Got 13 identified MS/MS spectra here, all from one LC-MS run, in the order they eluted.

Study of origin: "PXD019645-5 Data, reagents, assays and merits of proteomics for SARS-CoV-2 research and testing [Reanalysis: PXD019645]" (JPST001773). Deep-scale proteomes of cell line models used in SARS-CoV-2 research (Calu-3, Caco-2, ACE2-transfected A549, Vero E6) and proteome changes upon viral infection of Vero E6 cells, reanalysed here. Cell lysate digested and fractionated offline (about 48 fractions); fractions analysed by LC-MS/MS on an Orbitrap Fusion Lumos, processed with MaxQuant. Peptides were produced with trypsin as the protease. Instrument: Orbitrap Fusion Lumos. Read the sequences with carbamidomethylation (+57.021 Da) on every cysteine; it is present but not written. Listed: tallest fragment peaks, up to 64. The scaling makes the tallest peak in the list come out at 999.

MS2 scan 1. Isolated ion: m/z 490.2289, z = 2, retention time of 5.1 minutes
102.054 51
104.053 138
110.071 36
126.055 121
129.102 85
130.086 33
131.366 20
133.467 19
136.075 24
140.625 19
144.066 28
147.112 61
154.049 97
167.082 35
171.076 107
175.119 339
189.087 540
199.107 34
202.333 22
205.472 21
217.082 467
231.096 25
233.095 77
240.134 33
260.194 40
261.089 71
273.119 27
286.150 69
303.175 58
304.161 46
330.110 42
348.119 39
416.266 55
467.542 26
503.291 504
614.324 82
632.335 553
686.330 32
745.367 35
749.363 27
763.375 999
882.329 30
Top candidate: SEMESLQR 0.99
Calculated mass: 978.4440 Da | Intensity explained: 80% | Cleavages seen: 6 of 7 | Precursor neutral mass: 978.443 Da
Fragment assignments: 102.054 = Imm-E, 104.053 = Imm-M, 175.119 = y1, 189.087 = a2, 217.082 = b2, 233.095 = int(EM-CO), 261.089 = int(EM), 286.150 = y2-NH3, 303.175 = y2, 330.110 = b3-H2O, 348.119 = b3, 416.266 = y3, 503.291 = y4, 614.324 = y5-H2O, 632.335 = y5, 745.367 = y6-H2O, 763.375 = y6

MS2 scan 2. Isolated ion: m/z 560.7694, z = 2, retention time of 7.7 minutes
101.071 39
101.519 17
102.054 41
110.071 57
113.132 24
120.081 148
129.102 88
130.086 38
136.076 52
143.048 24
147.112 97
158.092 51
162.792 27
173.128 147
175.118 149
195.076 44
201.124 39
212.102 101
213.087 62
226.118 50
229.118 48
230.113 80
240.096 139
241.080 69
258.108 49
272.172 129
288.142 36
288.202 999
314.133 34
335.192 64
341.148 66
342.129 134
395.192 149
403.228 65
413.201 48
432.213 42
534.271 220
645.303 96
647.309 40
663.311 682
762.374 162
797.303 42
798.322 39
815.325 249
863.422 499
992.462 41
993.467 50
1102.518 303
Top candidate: QETVEMDIR 0.99
Calculated mass: 1119.5230 Da | Intensity explained: 71% | Cleavages seen: 8 of 8 | Precursor neutral mass: 1119.524 Da
Fragment assignments: 101.071 = a1, 102.054 = Imm-E, 158.092 = y1-NH3, 173.128 = int(TV-CO), 175.118 = y1, 201.124 = int(TV), 229.118 = int(VE), 230.113 = a2, 240.096 = b2-H2O, 241.080 = b2-NH3, 258.108 = b2, 288.202 = y2, 341.148 = b3-H2O, 342.129 = b3-NH3, 403.228 = y3, 432.213 = y7^2, 534.271 = y4, 645.303 = y5-H2O, 663.311 = y5, 762.374 = y6, 815.325 = b7-H2O, 863.422 = y7, 992.462 = y8, 993.467 = y8 M+1

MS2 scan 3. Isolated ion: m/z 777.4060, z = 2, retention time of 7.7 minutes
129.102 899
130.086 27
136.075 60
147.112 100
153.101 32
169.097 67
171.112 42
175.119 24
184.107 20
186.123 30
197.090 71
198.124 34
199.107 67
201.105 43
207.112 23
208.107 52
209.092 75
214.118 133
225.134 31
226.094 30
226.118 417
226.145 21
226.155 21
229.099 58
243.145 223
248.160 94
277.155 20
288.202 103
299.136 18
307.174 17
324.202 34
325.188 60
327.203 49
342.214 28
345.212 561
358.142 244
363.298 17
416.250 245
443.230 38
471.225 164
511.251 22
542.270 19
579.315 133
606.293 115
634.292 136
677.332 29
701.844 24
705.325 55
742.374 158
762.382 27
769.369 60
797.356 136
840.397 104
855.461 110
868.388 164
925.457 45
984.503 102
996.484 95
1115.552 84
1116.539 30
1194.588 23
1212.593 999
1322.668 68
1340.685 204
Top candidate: VNKPMELYYAPTK 0.99
Calculated mass: 1552.7960 Da | Intensity explained: 76% | Cleavages seen: 11 of 12 | Precursor neutral mass: 1552.797 Da
Fragment assignments: 129.102 = y1-H2O, 130.086 = y1-NH3, 136.075 = Imm-Y, 147.112 = y1, 169.097 = int(AP), 171.112 = int(PT-CO), 186.123 = a2, 197.090 = b2-NH3, 199.107 = int(PT), 201.105 = int(PM-CO), 214.118 = b2, 226.155 = int(KP), 229.099 = int(PM), 243.145 = int(NK), 248.160 = y2, 277.155 = int(LY), 324.202 = b3-H2O, 325.188 = b3-NH3, 327.203 = y3-H2O, 342.214 = b3, 345.212 = y3, 358.142 = int(PME), 416.250 = y4, 471.225 = int(PMEL), 511.251 = int(LYYA), 579.315 = y5, 634.292 = int(PMELY), 742.374 = y6, 797.356 = int(PMELYY), 855.461 = y7, 984.503 = y8, 1115.552 = y9, 1194.588 = y10-H2O, 1212.593 = y10, 1322.668 = y11-H2O, 1340.685 = y11

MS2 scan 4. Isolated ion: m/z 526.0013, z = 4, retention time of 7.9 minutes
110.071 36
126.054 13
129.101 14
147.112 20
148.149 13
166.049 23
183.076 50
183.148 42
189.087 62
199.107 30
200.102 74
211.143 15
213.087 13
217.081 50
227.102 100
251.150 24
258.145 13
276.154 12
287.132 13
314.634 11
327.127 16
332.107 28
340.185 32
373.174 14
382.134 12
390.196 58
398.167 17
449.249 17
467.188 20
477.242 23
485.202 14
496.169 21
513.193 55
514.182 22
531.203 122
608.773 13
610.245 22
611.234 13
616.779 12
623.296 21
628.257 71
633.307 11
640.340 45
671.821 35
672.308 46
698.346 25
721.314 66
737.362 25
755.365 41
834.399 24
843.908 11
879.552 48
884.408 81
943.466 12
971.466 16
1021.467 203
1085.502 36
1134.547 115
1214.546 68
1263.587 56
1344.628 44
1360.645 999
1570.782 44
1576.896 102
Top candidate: AQSEDPLPELHEDLHNEK 0.99
Calculated mass: 2099.9760 Da | Intensity explained: 84% | Cleavages seen: 14 of 17 | Precursor neutral mass: 2099.976 Da
Fragment assignments: 110.071 = Imm-H, 129.101 = y1-H2O, 147.112 = y1, 183.076 = b2-NH3, 183.148 = int(PL-CO), 189.087 = int(SE-CO), 199.107 = int(PE-CO), 200.102 = b2, 211.143 = int(PL), 213.087 = int(DP), 217.081 = int(SE), 227.102 = int(PE), 251.150 = int(LH), 258.145 = y2-H2O, 276.154 = y2, 287.132 = b3, 332.107 = int(SED), 340.185 = int(LPE), 373.174 = y3-NH3, 382.134 = int(HED), 390.196 = y3, 398.167 = b4-H2O, 477.242 = int(PELH), 513.193 = b5-H2O, 514.182 = b5-NH3, 531.203 = b5, 610.245 = b6-H2O, 611.234 = b6-NH3, 623.296 = y10-H2O^2, 628.257 = b6, 640.340 = y5, 671.821 = y11-H2O^2, 672.308 = y11-NH3^2, 721.314 = int(PELHED), 737.362 = y12^2, 755.365 = y6, 834.399 = y14-H2O^2, 884.408 = y7, 1021.467 = y8, 1134.547 = y9, 1263.587 = y10, 1360.645 = y11, 1570.782 = y13

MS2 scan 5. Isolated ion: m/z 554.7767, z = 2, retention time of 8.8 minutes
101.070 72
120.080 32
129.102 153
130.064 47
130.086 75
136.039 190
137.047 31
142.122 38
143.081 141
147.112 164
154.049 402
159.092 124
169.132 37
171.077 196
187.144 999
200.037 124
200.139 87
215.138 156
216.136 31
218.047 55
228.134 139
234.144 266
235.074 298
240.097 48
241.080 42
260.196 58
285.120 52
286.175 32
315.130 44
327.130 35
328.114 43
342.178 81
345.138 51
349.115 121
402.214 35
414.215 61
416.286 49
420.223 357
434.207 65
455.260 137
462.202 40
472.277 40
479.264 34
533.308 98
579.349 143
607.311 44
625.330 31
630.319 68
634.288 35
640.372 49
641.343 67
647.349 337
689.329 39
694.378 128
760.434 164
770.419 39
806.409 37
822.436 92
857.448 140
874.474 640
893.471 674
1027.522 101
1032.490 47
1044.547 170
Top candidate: SM[+15.9949]NINLWSK 0.99
Calculated mass: 1107.5383 Da | Intensity explained: 45% | Cleavages seen: 7 of 8 | Precursor neutral mass: 1107.539 Da
Fragment assignments: 129.102 = y1-H2O, 130.086 = y1-NH3, 147.112 = y1, 159.092 = Imm-W, 171.077 = b2-CH4SO, 216.136 = y2-H2O, 234.144 = y2, 235.074 = b2, 285.120 = b3-CH4SO, 342.178 = int(NIN), 349.115 = b3, 402.214 = y3-H2O, 414.215 = int(NLW), 420.223 = y3, 434.207 = a4, 455.260 = int(NINL), 462.202 = b4, 533.308 = y4, 625.330 = b6-CH4SO, 630.319 = y5-NH3, 647.349 = y5, 689.329 = b6, 760.434 = y6, 857.448 = y7-NH3, 874.474 = y7

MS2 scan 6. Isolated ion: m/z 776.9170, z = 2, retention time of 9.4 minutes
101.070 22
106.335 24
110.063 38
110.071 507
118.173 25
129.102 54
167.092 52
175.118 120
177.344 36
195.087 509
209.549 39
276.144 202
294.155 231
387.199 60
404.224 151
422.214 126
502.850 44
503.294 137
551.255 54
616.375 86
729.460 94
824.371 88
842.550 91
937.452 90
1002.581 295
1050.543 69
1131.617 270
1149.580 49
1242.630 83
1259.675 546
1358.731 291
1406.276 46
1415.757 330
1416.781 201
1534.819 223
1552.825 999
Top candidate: HGVQECILLVTQR 0.99
Calculated mass: 1551.8191 Da | Intensity explained: 86% | Cleavages seen: 11 of 12 | Precursor neutral mass: 1551.819 Da
Fragment assignments: 101.070 = Imm-Q, 110.071 = Imm-H, 167.092 = a2, 175.118 = y1, 195.087 = b2, 276.144 = b3-H2O, 294.155 = b3, 387.199 = y3-NH3, 404.224 = y3, 422.214 = b4, 503.294 = y4, 551.255 = b5, 616.375 = y5, 729.460 = y6, 824.371 = b7, 842.550 = y7, 937.452 = b8, 1002.581 = y8, 1050.543 = b9, 1131.617 = y9, 1259.675 = y10, 1358.731 = y11, 1415.757 = y12, 1552.825 = precursor

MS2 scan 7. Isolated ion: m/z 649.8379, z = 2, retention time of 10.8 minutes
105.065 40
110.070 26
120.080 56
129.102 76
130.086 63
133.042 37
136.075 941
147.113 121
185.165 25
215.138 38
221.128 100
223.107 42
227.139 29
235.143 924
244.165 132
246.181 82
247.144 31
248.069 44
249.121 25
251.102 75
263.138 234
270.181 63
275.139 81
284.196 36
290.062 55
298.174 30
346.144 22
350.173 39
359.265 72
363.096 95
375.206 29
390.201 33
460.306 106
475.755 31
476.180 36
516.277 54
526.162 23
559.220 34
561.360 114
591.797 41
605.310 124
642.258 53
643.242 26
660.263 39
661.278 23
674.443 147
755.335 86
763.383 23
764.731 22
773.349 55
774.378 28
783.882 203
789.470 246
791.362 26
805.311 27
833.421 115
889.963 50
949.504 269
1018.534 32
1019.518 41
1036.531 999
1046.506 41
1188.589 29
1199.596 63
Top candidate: VYSCDLTTLVK 0.99
Calculated mass: 1297.6588 Da | Intensity explained: 69% | Cleavages seen: 9 of 10 | Precursor neutral mass: 1297.661 Da
Fragment assignments: 129.102 = y1-H2O, 130.086 = y1-NH3, 133.042 = Imm-C(cam), 136.075 = Imm-Y, 147.113 = y1, 215.138 = int(LT), 223.107 = int(YS-CO), 235.143 = a2, 246.181 = y2, 248.069 = int(SC), 251.102 = int(YS), 263.138 = b2, 350.173 = b3, 359.265 = y3, 363.096 = int(SCD), 476.180 = int(SCDL), 526.162 = int(YSCD), 561.360 = y5, 674.443 = y6, 789.470 = y7, 949.504 = y8, 1036.531 = y9, 1199.596 = y10

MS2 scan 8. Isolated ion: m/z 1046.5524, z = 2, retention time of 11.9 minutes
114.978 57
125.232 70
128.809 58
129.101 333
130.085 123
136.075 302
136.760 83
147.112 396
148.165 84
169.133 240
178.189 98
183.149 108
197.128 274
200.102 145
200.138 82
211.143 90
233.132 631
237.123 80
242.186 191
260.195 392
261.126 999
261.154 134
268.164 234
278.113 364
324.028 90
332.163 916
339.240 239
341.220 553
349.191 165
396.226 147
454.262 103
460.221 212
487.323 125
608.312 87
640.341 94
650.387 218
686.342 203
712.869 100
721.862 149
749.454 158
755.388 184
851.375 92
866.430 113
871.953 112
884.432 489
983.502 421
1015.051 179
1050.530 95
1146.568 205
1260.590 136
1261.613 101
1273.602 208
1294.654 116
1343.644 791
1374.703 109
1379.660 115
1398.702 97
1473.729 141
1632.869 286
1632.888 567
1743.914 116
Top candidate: M[+15.9949]LAQPLKDSDVEVYNIIK 0.99
Calculated mass: 2091.0922 Da | Intensity explained: 65% | Cleavages seen: 9 of 17 | Precursor neutral mass: 2091.090 Da
Fragment assignments: 129.101 = y1-H2O, 130.085 = y1-NH3, 136.075 = Imm-Y, 147.112 = y1, 183.149 = int(PL-CO), 197.128 = b2-CH4SO, 200.102 = int(AQ), 211.143 = int(PL), 233.132 = a2, 242.186 = y2-H2O, 260.195 = y2, 261.126 = b2, 268.164 = b3-CH4SO, 278.113 = int(YN), 332.163 = b3, 339.240 = int(PLK), 341.220 = int(NII), 396.226 = b4-CH4SO, 454.262 = int(PLKD), 460.221 = b4, 487.323 = y4, 650.387 = y5, 721.862 = b13^2, 749.454 = y6, 1294.654 = y11, 1343.644 = b12, 1632.888 = y14, 1743.914 = y15-NH3

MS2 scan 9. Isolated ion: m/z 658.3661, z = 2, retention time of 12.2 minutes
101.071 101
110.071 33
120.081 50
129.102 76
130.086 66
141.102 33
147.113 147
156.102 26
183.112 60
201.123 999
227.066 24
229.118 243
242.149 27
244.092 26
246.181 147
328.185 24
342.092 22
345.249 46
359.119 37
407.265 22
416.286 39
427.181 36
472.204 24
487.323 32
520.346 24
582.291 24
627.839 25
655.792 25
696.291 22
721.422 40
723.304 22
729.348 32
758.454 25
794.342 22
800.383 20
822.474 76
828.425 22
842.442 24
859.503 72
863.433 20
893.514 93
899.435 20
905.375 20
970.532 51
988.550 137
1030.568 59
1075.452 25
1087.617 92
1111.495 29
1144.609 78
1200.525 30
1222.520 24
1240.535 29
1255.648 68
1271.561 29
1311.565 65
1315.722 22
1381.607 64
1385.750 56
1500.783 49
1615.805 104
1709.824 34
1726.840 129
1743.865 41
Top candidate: DLVETTHLFLK 0.99
Calculated mass: 1314.7184 Da | Intensity explained: 50% | Cleavages seen: 7 of 10 | Precursor neutral mass: 1314.718 Da
Fragment assignments: 110.071 = Imm-H, 120.081 = Imm-F, 129.102 = y1-H2O, 130.086 = y1-NH3, 147.113 = y1, 201.123 = a2, 229.118 = b2, 328.185 = b3, 407.265 = y3, 520.346 = y4, 758.454 = y6, 859.503 = y7, 970.532 = y8-H2O, 988.550 = y8, 1087.617 = y9, 1315.722 = precursor

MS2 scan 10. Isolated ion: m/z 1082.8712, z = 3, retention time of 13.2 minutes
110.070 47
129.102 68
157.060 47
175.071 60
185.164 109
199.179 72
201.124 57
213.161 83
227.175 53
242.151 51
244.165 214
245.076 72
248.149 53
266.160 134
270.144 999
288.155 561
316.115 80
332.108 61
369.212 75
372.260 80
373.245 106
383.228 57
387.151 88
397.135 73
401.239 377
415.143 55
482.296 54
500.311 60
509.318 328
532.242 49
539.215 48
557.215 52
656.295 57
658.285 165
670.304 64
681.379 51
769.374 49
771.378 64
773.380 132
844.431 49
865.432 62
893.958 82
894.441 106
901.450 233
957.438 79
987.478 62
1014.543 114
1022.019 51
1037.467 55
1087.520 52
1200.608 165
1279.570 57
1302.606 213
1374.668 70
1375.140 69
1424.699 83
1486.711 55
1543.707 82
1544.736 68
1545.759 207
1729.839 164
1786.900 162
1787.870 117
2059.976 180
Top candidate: SSIIVAADESTISWGPSPTFGELGYGDHKPK 0.99
Calculated mass: 3245.5881 Da | Intensity explained: 74% | Cleavages seen: 16 of 30 | Precursor neutral mass: 3245.592 Da
Fragment assignments: 110.070 = Imm-H, 129.102 = y1-H2O, 157.060 = b2-H2O, 175.071 = b2, 185.164 = int(IV-CO), 199.179 = int(II-CO), 201.124 = int(SI), 213.161 = int(IV), 227.175 = int(II), 242.151 = int(VAA), 244.165 = y2, 245.076 = int(DE), 266.160 = int(HK), 270.144 = b3-H2O, 288.155 = b3, 316.115 = int(ADE), 332.108 = int(DES), 372.260 = y3, 373.245 = a4, 383.228 = b4-H2O, 387.151 = int(AADE), 401.239 = b4, 482.296 = b5-H2O, 500.311 = b5, 509.318 = y4, 532.242 = int(PTFGE), 681.379 = y6, 773.380 = y14^2, 844.431 = y7, 865.432 = y16^2, 893.958 = y17^2, 901.450 = y8, 1014.543 = y9, 1200.608 = y11, 1545.759 = y14, 1729.839 = y16, 1786.900 = y17, 2059.976 = y19

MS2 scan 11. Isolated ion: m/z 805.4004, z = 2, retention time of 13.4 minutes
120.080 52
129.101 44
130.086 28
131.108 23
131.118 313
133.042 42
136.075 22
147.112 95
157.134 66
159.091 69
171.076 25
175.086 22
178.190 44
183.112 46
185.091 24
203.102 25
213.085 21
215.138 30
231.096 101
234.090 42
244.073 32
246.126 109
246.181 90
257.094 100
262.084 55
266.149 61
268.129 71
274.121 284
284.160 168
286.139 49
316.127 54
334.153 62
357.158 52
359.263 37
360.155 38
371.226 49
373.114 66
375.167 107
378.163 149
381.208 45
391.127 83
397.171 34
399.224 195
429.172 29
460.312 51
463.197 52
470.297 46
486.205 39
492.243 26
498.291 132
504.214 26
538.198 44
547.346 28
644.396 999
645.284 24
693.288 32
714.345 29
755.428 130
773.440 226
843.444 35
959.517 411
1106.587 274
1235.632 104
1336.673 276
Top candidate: LCTEFWEPSTLVK 0.99
Calculated mass: 1608.7858 Da | Intensity explained: 80% | Cleavages seen: 11 of 12 | Precursor neutral mass: 1608.786 Da
Fragment assignments: 120.080 = Imm-F, 129.101 = y1-H2O, 130.086 = y1-NH3, 133.042 = Imm-C(cam), 147.112 = y1, 159.091 = Imm-W, 185.091 = int(PS), 203.102 = int(TE-CO), 213.085 = int(TE-H2O), 215.138 = int(TL), 231.096 = int(TE), 234.090 = int(CT-CO), 244.073 = int(CT-H2O), 246.126 = a2, 246.181 = y2, 262.084 = int(CT), 268.129 = int(PST-H2O), 274.121 = b2, 286.139 = int(PST), 316.127 = int(WE), 334.153 = int(FW), 357.158 = b3-H2O, 359.263 = y3, 360.155 = int(TEF-H2O), 373.114 = int(CTE-H2O), 375.167 = b3, 378.163 = int(TEF), 391.127 = int(CTE), 399.224 = int(PSTL), 460.312 = y4, 463.197 = int(EFW), 486.205 = b4-H2O, 498.291 = int(PSTLV), 504.214 = b4, 538.198 = int(CTEF), 547.346 = y5, 644.396 = y6, 755.428 = y7-H2O, 773.440 = y7, 959.517 = y8, 1106.587 = y9, 1235.632 = y10, 1336.673 = y11

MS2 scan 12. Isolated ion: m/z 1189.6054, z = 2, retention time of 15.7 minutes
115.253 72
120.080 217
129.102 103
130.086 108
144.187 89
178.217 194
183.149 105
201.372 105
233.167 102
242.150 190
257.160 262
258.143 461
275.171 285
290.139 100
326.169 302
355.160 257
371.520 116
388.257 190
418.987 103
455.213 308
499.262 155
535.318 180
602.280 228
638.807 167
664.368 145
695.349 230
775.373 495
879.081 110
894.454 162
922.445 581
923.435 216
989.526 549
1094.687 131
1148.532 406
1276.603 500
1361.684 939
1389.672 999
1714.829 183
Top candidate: INDRFEFPEQLPLDEFLQK 0.99
Calculated mass: 2377.1954 Da | Intensity explained: 84% | Cleavages seen: 10 of 18 | Precursor neutral mass: 2377.196 Da
Fragment assignments: 120.080 = Imm-F, 129.102 = y1-H2O, 130.086 = y1-NH3, 242.150 = int(QL), 257.160 = y2-H2O, 258.143 = y2-NH3, 275.171 = y2, 326.169 = int(PLD), 355.160 = int(PEQ), 388.257 = y3, 455.213 = int(PLDE), 499.262 = b4, 535.318 = y4, 602.280 = int(PLDEF), 638.807 = b10^2, 664.368 = y5, 695.349 = b11^2, 775.373 = b6, 922.445 = b7, 989.526 = y8, 1148.532 = b9, 1276.603 = b10, 1361.684 = a11, 1389.672 = b11, 1714.829 = b14

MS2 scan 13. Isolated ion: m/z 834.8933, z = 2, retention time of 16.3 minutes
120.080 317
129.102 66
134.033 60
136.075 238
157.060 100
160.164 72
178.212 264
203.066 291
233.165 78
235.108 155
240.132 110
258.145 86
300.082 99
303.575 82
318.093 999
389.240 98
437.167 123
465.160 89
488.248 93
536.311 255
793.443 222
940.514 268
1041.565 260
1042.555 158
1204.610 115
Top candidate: SDDFYTFGSIFLEK 0.99
Calculated mass: 1667.7719 Da | Intensity explained: 75% | Cleavages seen: 8 of 13 | Precursor neutral mass: 1667.772 Da
Fragment assignments: 120.080 = Imm-F, 129.102 = y1-H2O, 136.075 = Imm-Y, 203.066 = b2, 258.145 = y2-H2O, 300.082 = b3-H2O, 318.093 = b3, 389.240 = y3, 437.167 = a4, 465.160 = b4, 536.311 = y4, 793.443 = y7, 940.514 = y8, 1041.565 = y9, 1204.610 = y10